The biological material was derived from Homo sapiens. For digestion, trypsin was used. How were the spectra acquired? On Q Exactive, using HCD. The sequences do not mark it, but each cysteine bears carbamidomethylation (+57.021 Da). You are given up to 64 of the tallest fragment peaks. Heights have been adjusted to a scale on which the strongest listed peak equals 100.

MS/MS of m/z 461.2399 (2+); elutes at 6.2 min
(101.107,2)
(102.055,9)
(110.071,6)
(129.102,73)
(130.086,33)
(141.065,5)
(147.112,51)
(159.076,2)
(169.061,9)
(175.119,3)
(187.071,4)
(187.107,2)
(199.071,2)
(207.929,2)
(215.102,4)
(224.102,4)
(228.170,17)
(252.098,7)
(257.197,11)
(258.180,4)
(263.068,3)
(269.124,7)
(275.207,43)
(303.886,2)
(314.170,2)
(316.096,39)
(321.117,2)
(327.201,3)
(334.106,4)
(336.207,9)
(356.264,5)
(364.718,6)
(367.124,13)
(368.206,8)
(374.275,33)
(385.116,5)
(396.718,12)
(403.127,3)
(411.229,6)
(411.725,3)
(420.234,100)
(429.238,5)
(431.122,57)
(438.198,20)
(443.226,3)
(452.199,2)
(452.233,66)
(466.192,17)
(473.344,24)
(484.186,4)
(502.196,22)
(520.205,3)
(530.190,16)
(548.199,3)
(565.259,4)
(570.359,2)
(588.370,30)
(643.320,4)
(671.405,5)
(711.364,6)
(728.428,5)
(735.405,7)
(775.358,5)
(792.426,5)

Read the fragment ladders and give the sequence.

Taking the precursor at m/z 461.2399 with its charge of 2+, we get a neutral mass of 920.465 Da.

y series read C-terminus first; origin at water plus a proton (19.018):
y1 147.112: +128.094 = K
y2 275.207: +128.095 = K
y3 374.275: +99.068 = V
y4 473.344: +99.069 = V
y5 588.370: +115.026 = D
y6 735.405: +147.035 = M(+15.99)
y7 792.426: +57.021 = G
Gap between the last y ion and the whole peptide (MH+): 129.05 = E

b ions in order from the N-terminus, measured from a proton (1.007):
b? 187.071: +186.064 = maybe W, or A + D, or E + G; order not shown
b? 334.106: +147.035 = M(+15.99)
b? 548.199: +214.093 = maybe D + V; order not shown
b? 775.358: +227.159 = maybe K + V; order not shown
From the end of the b ladder to the whole peptide (MH+, less water): 128.10 = K

We match the spectrum to EGM(+15.99)DVVKK, calculated mass 920.464 Da.

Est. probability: 0.99
Peak annotations: 101.107: imm. K | 102.055: a1 | 129.102: y1-H2O | 130.086: y1-NH3 | 147.112: y1 | 159.076: a2 | 169.061: b2-H2O | 187.071: b2 | 187.107: internal DV-CO | 215.102: internal DV | 228.170: internal VK | 257.197: y2-H2O | 258.180: y2-NH3 | 263.068: internal M(+15.99)D | 275.207: y2 | 314.170: internal DVV | 316.096: b3-H2O | 334.106: b3 | 336.207: y6-CH4SO 2+ | 356.264: y3-H2O | 364.718: y7-CH4SO 2+ | 368.206: y6 2+ | 374.275: y3 | 396.718: y7 2+ | 429.238: p-CH4SO 2+ | 431.122: b4-H2O | 452.233: p-H2O 2+ | 473.344: y4 | 520.205: a5 | 530.190: b5-H2O | 548.199: b5 | 570.359: y5-H2O | 588.370: y5 | 671.405: y6-CH4SO | 711.364: b7-CH4SO | 728.428: y7-CH4SO | 735.405: y6 | 775.358: b7 | 792.426: y7